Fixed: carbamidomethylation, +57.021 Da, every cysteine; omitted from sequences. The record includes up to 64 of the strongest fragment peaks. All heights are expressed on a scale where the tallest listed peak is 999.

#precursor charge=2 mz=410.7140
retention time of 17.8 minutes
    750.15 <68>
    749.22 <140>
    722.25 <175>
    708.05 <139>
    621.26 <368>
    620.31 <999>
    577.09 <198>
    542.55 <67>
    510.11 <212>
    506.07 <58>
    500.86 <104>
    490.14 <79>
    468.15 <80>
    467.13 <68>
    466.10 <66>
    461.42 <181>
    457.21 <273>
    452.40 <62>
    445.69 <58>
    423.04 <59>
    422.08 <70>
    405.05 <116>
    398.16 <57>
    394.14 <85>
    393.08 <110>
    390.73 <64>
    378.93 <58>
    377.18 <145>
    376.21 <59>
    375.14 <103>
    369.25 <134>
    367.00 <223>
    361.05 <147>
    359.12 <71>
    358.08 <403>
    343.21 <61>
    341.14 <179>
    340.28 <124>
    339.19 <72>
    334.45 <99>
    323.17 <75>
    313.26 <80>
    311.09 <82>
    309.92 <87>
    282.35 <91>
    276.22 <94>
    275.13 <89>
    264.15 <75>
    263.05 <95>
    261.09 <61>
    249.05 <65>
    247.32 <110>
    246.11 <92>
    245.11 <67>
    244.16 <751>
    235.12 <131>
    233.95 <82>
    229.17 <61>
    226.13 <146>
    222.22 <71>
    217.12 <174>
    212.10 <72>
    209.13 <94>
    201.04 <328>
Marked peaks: 244.16 = y2+ +PK | 358.08 = y3+ +N | 457.21 = y4+ +V | 229.17 = y4++ | 620.31 = y5+ +Y | 749.22 = y6+ +E | 375.14 = y6++ | 201.04 = b2+ +AE | 226.13 = y2-H2O+ | 341.14 = y3-NH3+ | 359.12 = y3+ M+1 | 621.26 = y5+ M+1 | 750.15 = y6+ M+1
Proposed sequence: AEYVNPK
Estimated confidence: 99%
PTMs: none
Molecular formula: C37H57N9O12
Calculated monoisotopic mass: 819.4127 Da
Precursor error: +0.9 ppm
Share of listed intensity explained: 44%
Bond coverage: 5 of 6
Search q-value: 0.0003
Protein: Aspartokinase 3 (yclM, P94417)
Protein positions: 138-144
Order not fixed by the main ion series: P6-K7

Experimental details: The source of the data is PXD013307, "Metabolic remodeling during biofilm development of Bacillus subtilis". The sample was obtained from Bacillus subtilis subsp. subtilis NCIB 3610 = ATCC 6051 = DSM 10. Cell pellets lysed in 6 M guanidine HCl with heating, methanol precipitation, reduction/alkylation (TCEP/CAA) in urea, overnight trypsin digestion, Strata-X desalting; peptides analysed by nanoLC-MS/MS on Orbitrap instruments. Recorded for this sample: strain: NCIB 3610; material: pellicle biofilm cells; time: 32 h. Proteins were cut into peptides with trypsin. Fragmentation mode: HCD. Fragment masses are of low resolution, good to about 0.5 m/z.